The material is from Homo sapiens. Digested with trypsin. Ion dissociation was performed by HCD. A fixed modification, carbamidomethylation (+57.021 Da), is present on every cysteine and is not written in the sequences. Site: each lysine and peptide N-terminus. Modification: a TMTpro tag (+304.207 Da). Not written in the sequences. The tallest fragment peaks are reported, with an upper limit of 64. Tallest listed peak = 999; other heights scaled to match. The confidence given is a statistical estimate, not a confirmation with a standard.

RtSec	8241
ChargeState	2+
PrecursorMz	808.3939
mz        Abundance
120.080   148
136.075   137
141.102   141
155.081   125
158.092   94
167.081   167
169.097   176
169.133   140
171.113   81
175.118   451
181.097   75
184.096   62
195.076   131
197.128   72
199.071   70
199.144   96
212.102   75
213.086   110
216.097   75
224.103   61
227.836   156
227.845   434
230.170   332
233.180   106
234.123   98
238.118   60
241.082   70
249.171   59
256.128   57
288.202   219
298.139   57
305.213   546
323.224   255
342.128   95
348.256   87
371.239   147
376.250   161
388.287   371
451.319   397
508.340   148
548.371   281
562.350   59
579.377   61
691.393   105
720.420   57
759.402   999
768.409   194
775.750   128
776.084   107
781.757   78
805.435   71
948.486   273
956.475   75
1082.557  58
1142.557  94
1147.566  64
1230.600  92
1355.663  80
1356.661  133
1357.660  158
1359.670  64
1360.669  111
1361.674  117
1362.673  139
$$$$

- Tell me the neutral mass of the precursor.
  Mass (neutral) 1614.773 Da, computed as (m/z − 1.00728) × 2.

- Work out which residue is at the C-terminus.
  Arginine, written R.

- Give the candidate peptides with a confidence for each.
  AWGPTSQDT(ph)IR
Match probability: 98%
Lower-ranked matches: nothing close

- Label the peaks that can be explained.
  158.092 y1-NH3 | 175.118 y1 | 238.118 int(GPT-H2O) | 256.128 int(GPT) | 288.202 y2 | 305.213 cleaved tag | 348.256 a1 | 371.239 y3-H3PO4 | 376.250 b1 | 759.402 parent-H3PO4^2 | 956.475 y9-H3PO4 | 1142.557 y10-H3PO4 | 1147.566 b8 | 1230.600 b9-H3PO4

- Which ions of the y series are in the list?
  y1 and y2.

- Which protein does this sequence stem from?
  UBX domain-containing protein 6 (UBXN6, Q9BZV1), residues 70 to 80.